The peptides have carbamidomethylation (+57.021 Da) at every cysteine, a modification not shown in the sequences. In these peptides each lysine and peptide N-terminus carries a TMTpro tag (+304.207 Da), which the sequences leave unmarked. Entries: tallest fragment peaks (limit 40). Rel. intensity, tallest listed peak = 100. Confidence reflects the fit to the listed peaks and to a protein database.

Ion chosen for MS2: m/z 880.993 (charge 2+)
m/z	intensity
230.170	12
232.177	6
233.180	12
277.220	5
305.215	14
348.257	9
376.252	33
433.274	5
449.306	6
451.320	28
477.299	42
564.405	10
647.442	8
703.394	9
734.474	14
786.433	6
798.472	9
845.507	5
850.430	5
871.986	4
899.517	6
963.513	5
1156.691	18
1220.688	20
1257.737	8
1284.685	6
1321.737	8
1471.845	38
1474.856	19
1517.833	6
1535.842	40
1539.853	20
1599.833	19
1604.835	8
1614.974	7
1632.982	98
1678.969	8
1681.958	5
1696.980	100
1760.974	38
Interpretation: ATPEM(ox)ISM(ox)LK [99%]
PTMs: oxidation on M5 and oxidation on M8; Chemical formula: C64[13C]14H135N13[15N]4O23S2; Monoisotopic mass: 1759.9709 Da; Share of listed intensity explained: 39%; From protein: Glutaryl-CoA dehydrogenase, mitochondrial (GCDH, A0A9F2R063); Measured neutral mass: 1759.971 Da
Peak assignments:
477.299	b(2)
1760.974	precursor
376.252	b(1)
451.320	y(1)
1220.688	y(8)-CH4SO
305.215	tag ion
734.474	y(4)-CH4SO
564.405	y(2)
798.472	y(4)
703.394	b(4)
348.257	a(1)
1321.737	y(9)-CH4SO
647.442	y(3)-CH4SO
899.517	b(6)-CH4SO
449.306	a(2)
1284.685	y(8)
786.433	b(5)-CH4SO
850.430	b(5)
963.513	b(6)
871.986	precursor-H2O²⁺

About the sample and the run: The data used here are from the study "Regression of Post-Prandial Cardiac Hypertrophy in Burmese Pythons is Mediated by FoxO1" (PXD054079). Sample from Python bivittatus. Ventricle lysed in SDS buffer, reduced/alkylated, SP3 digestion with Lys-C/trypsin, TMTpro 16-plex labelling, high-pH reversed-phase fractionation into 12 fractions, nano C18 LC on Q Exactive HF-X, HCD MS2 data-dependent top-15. Proteins were proteolysed with trypsin. The measurements were made on Q Exactive HF-X. Fragment m/z values are singly charged equivalents where a charge could be assigned, and as recorded otherwise.